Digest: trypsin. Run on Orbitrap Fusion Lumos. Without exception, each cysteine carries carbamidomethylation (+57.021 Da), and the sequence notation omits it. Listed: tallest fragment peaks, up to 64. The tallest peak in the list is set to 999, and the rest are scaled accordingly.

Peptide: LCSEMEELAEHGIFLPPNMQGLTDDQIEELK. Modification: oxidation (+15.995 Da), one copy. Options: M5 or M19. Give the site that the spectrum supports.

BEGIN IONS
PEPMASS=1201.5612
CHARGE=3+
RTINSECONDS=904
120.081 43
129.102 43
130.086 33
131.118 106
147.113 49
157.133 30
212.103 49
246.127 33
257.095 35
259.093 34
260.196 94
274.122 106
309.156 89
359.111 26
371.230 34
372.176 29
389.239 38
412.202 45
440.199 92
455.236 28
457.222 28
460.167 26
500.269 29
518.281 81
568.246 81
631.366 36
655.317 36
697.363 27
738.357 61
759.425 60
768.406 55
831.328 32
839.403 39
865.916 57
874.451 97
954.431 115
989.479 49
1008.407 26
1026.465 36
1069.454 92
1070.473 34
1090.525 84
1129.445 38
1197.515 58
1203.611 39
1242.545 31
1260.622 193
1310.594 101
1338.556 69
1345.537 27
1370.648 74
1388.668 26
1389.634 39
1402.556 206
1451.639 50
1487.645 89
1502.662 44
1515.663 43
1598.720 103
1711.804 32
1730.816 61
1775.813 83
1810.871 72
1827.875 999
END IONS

Take b12 at 1402.556, y15 at 1730.816 and y16 at 1827.875: this evidence fits M5 and not M19. Position of the modification: M5. Written out: LCSEM[Oxidation]EELAEHGIFLPPNMQGLTDDQIEELK.

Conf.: secure
Peak labels: Imm-F 120.081, y1-H2O 129.102, y1-NH3 130.086, y1 147.113, int PN 212.103, a2 246.127, int EE 259.093, y2 260.196, b2 274.122, int PPN 309.156, y3-H2O 371.230, int EEL 372.176, y3 389.239, int PPNM 440.199, int HGIF 455.236, int TDDQ 460.167, y4-H2O 500.269, y4 518.281, y5 631.366, y6 759.425, y15++ 865.916, y7 874.451, y8 989.479, b8 1008.407, y9 1090.525, y10 1203.611, y11 1260.622, b12-CH4SO 1338.556, b11 1345.537, b12 1402.556, b13-CH4SO 1451.639, b28-H2O++ 1598.720, b15-CH4SO 1711.804, y15 1730.816, y16 1827.875